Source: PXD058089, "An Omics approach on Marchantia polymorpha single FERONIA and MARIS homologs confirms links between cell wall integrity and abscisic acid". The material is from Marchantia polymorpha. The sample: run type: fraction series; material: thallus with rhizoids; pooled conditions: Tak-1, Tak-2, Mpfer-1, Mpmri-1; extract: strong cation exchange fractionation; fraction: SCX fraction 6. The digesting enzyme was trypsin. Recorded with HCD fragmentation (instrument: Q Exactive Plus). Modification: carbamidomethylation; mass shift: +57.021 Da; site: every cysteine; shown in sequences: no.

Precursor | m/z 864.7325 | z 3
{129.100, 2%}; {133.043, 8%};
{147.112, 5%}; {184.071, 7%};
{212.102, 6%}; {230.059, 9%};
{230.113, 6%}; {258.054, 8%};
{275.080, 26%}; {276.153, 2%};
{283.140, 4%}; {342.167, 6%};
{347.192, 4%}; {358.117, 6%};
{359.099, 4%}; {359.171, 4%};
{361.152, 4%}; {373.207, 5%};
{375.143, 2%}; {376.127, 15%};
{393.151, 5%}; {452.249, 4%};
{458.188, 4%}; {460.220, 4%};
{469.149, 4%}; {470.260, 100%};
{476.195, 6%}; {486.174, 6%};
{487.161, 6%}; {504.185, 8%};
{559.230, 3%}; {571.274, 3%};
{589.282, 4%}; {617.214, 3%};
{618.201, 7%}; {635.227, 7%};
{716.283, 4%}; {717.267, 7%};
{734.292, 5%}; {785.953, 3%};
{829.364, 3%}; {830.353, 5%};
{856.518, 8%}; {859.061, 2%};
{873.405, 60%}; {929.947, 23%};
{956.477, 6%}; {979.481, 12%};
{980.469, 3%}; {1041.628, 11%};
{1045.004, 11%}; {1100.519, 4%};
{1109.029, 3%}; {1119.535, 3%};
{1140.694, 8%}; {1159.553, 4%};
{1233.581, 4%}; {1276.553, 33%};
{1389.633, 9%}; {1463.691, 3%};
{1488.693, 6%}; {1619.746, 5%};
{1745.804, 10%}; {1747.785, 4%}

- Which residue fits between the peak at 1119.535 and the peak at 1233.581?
  Taking the difference yields 114.046, in agreement with asparagine (N), residue mass 114.043.

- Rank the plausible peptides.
  CNTQMVIPNATENYGASRDPPEK (confidence 0.99)

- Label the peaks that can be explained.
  [(129.100, "y1-H2O"), (133.043, "a1"), (147.112, "y1"), (212.102, "PN internal"), (230.113, "TQ internal"), (258.054, "b2-NH3"), (275.080, "b2"), (276.153, "y2"), (283.140, "PNA internal"), (358.117, "b3-H2O"), (359.099, "b3-NH3"), (359.171, "QMV internal"), (361.152, "TQM internal"), (373.207, "y3"), (376.127, "b3"), (452.249, "y4-H2O"), (460.220, "TQMV internal"), (470.260, "y4"), (486.174, "b4-H2O"), (487.161, "b4-NH3"), (504.185, "b4"), (617.214, "b5-H2O"), (618.201, "b5-NH3"), (635.227, "b5"), (716.283, "b6-H2O"), (717.267, "b6-NH3"), (734.292, "b6"), (829.364, "b7-H2O"), (830.353, "b7-NH3"), (859.061, "prec-NH3^3"), (873.405, "y16^2"), (929.947, "y17^2"), (956.477, "y9"), (979.481, "y18^2"), (1045.004, "y19^2"), (1100.519, "y20-NH3^2"), (1109.029, "y20^2"), (1119.535, "y10"), (1159.553, "y21^2"), (1233.581, "y11"), (1745.804, "y16")]
Likely also present: SASTEIVGKPTVLVAEK (2+), giving y3 347.192, b5 476.195, b6 589.282, y10 1041.628, y11 1140.694